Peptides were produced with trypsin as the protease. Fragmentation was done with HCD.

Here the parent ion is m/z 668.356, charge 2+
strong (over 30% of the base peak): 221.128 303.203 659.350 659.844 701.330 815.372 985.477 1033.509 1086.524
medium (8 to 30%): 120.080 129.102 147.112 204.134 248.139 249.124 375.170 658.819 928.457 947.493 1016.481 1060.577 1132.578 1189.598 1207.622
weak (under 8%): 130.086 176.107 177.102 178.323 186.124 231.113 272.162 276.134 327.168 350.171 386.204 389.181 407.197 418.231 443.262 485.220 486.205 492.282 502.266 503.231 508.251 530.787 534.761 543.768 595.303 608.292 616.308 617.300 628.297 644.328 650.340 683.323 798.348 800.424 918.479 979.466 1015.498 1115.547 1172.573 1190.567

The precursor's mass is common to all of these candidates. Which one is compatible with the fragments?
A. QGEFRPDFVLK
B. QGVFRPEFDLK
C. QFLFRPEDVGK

Final answer: C, QFLFRPEDVGK. The counts of b and y ions that match are 3 for A, 3 for B and 15 for C.

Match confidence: almost certain
Ion assignments: y1 (147.112), y2 (204.134), y3 (303.203), y4 (418.231), y6 (644.328), y7 (800.424), y8 (947.493), y9 (1060.577), y9²⁺ (530.787), b2 (276.134), b7 (918.479), b8 (1033.509), b9 (1132.578), b10 (1189.598), b10²⁺ (595.303), y1-H2O (129.102), y1-NH3 (130.086), y2-H2O (186.124), b8-H2O (1015.498), b8-NH3 (1016.481), b8-H2O²⁺ (508.251), b9-NH3 (1115.547), b10-NH3 (1172.573), a2 (248.139), precursor-H2O²⁺ (659.350), precursor-NH3²⁺ (659.844), immonium F (120.080)